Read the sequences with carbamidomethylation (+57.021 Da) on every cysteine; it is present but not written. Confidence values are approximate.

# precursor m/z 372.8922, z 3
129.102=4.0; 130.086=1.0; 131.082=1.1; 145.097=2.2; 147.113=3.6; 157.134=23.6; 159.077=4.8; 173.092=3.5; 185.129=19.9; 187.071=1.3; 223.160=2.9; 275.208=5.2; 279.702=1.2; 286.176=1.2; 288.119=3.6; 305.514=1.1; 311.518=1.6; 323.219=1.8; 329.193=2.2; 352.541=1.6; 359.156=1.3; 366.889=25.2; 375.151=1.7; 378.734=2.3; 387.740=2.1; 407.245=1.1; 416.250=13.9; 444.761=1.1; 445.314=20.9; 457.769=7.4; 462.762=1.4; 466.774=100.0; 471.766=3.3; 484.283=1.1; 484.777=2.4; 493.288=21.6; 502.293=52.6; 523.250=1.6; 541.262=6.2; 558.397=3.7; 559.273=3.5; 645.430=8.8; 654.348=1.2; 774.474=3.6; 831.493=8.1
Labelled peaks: 466.774 = y9²⁺; 502.293 = y10²⁺; 366.889 = precursor-H2O³⁺; 157.134 = a2; 493.288 = y10-H2O²⁺; 445.314 = y4; 185.129 = b2; 416.250 = y8²⁺; 645.430 = y6; 831.493 = y8; 457.769 = y9-H2O²⁺; 541.262 = b6-H2O; 275.208 = y2; 159.077 = int(TG); 129.102 = y1-H2O; 558.397 = y5; 147.113 = y1; 774.474 = y7; 288.119 = int(TGE); 173.092 = int(AT); 559.273 = b6; 223.160 = y4²⁺; 378.734 = y7-H2O²⁺; 145.097 = int(AT-CO); 387.740 = y7²⁺; 323.219 = y6²⁺; 375.151 = int(TGES); 311.518 = y9³⁺; 187.071 = int(GE); 359.156 = int(ATGE); 279.702 = y5²⁺; 654.348 = b7-H2O; 286.176 = b3; 131.082 = int(TG-CO); 407.245 = y8-H2O²⁺; 130.086 = y1-NH3
Top hit: LATGESIAVKK (almost certain, 99%)
Modified residues: none
Elemental formula: C49H89N13O16
Calculated monoisotopic mass: 1115.6550 Da
Mass error: -0.2 ppm
Observed mass: 1115.655 Da
Order not fixed by the main ion series: A8-V9

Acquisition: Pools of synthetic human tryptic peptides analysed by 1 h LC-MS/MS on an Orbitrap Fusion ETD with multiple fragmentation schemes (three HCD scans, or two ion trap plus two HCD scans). Sample conditions: run type: standard. Fragmentation was carried out by HCD. These are synthetic peptides, not a digest.